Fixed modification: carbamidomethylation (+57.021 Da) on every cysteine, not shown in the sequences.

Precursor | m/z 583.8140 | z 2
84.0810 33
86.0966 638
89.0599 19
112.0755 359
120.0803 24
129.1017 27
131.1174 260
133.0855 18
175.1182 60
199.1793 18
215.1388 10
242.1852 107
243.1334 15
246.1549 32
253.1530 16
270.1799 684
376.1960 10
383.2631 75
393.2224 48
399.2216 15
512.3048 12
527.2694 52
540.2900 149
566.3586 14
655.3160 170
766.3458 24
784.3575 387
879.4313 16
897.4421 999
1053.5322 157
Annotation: 175.1182 (y1 +R); 246.1549 (y2 +A); 393.2224 (y3 +F); 540.2900 (y4 +F); 655.3160 (y5 +D); 784.3575 (y6 +E); 897.4421 (y7 +L); 1053.5322 (y8 +K(fo)); 527.2694 (y8^2); 270.1799 (b2 +LK(fo)); 383.2631 (b3 +L); 512.3048 (b4 +E); 376.1960 (y3-17); 766.3458 (y6-18); 879.4313 (y7-18); 253.1530 (b2-17); 242.1852 (a2); 215.1388 (int. LE-28); 243.1334 (int. LE); 399.2216 (int. K(fo)LE); 86.0966 (L/I immonium); 120.0803 (F immonium)
First choice: LK(fo)LEDFFAR
Posterior probability: 90%
Modified residues: formylation on K2; Monoisotopic mass: 1165.6132 Da; Precursor mass error: +0.2 ppm; Share of listed intensity explained: 83%; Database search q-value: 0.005; Source protein: Glucose-6-phosphate 1-dehydrogenase (G6PD, P11413); Location: 96-104; Residues the ladder does not order: none

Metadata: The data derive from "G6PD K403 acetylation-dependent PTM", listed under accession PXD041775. Sample source (organism): Homo sapiens. Sample details: strain: HEK293T; material: immunoprecipitated Flag-tagged G6PD (gel band); extract: anti-Flag immunoprecipitation, in-gel tryptic digest. The proteins underwent trypsin digestion. Run on Q Exactive, fragmented with HCD.